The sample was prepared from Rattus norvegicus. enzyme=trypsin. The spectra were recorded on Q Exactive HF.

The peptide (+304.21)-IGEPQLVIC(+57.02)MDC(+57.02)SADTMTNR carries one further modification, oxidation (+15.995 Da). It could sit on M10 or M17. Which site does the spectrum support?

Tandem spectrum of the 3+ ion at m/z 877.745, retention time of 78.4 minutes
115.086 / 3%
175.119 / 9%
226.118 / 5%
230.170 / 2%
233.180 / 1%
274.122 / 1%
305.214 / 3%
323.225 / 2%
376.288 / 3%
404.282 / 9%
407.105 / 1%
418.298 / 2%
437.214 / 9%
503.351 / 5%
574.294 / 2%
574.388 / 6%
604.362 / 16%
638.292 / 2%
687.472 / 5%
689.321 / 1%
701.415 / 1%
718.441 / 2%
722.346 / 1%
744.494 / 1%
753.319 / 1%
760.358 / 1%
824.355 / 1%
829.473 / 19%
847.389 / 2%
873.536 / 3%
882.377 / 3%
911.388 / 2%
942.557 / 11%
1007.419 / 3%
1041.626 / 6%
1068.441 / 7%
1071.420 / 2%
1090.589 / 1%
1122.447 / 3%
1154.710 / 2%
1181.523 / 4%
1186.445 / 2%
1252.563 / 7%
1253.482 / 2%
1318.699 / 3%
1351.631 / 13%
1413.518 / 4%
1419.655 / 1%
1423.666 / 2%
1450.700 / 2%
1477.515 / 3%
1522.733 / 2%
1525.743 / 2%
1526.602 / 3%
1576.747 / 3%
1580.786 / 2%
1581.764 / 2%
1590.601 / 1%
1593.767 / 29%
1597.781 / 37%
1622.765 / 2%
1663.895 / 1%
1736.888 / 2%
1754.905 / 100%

Ion evidence (y5 at 638.292, y8 at 911.388 and y10 at 1186.445) fits M17, not M10. The modification sits at M17, so the peptide is (+304.21)-IGEPQLVIC(+57.02)MDC(+57.02)SADTM(+15.99)TNR.

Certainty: 99%
Peak identities: 175.119 = y1, 638.292 = y5, 753.319 = y6, 824.355 = y7, 911.388 = y8, 1071.420 = y9, 1186.445 = y10, 1477.515 = y12, 1590.601 = y13, 418.298 = b1, 604.362 = b3, 701.415 = b4, 829.473 = b5, 942.557 = b6, 1041.626 = b7, 1154.710 = b8, 574.294 = y5-CH4SO, 689.321 = y6-CH4SO, 760.358 = y7-CH4SO, 847.389 = y8-CH4SO, 1007.419 = y9-CH4SO, 1122.447 = y10-CH4SO, 1253.482 = y11-CH4SO, 1413.518 = y12-CH4SO, 1526.602 = y13-CH4SO, 407.105 = internal-C(+57.02)MD, 305.214 = tag ion
Likely also present: (+304.21)-VVAIGEC(+57.02)GLDFDR [z=2] - 437.214 = y3, 503.351 = b2, 574.388 = b3, 687.472 = b4, 722.346 = y6, 744.494 = b5, 873.536 = b6, 882.377 = y7, 1068.441 = y9, 1090.589 = b8, 1181.523 = y10, 1252.563 = y11, 1318.699 = b10, 1351.631 = y12, 1580.786 = b12